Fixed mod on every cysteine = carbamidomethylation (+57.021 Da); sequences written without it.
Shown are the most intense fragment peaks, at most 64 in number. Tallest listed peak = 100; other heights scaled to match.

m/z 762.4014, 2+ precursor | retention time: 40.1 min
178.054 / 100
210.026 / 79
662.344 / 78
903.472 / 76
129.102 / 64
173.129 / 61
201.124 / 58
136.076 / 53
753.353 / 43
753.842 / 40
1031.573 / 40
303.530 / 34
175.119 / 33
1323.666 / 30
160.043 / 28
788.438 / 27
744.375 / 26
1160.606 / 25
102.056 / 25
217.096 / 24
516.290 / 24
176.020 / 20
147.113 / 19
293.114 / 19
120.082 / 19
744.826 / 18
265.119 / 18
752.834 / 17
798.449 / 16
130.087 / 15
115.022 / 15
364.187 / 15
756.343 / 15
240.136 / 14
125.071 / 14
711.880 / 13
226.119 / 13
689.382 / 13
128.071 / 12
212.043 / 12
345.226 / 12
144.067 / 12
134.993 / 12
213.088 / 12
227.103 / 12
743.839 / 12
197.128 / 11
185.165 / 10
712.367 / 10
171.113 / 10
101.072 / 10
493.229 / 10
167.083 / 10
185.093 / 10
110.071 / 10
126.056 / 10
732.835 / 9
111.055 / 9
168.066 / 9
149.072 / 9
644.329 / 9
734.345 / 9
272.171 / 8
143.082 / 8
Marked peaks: no assignments
Proposed sequence: no peptide assigned

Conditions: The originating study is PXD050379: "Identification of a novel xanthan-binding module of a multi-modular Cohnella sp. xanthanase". The biological material was derived from Cohnella sp. Sample details: strain: 56 VKM B-36720; genome: JAZDQE000000000; material: culture supernatant (secretome); extract: in-gel tryptic digest. The protease here was trypsin. The fragmentation method was HCD, and the measurements were made on Q Exactive HF.